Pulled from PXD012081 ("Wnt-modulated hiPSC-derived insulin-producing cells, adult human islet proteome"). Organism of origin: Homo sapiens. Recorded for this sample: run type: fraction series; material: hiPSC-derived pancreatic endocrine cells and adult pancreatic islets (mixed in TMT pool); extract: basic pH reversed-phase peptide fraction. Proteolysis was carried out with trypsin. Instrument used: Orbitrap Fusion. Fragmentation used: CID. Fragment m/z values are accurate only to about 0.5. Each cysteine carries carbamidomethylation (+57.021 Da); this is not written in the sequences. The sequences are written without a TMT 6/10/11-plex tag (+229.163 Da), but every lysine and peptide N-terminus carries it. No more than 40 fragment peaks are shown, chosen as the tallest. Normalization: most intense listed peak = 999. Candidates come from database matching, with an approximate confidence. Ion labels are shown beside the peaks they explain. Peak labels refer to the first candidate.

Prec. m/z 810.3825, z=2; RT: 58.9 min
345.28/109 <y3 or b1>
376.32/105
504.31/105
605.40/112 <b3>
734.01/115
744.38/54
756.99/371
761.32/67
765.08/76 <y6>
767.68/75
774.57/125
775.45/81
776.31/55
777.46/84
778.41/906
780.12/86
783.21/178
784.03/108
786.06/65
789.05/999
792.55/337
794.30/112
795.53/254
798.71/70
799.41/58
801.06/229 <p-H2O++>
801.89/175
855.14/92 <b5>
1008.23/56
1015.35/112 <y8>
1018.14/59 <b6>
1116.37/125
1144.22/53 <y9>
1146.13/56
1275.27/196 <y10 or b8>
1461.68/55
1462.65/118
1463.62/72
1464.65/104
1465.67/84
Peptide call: DMESYYQEIGR
Chance of being right: 99%
Mods: only the fixed ones
Monoisotopic mass: 1618.7500 Da
Precursor error: +0.3 ppm
Matched intensity: 17%
Bond coverage: 4 of 10
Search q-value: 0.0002
Protein: Bifunctional 3'-5' exonuclease/ATP-dependent helicase WRN (WRN, Q14191)
Precursor neutral mass: 1618.750 Da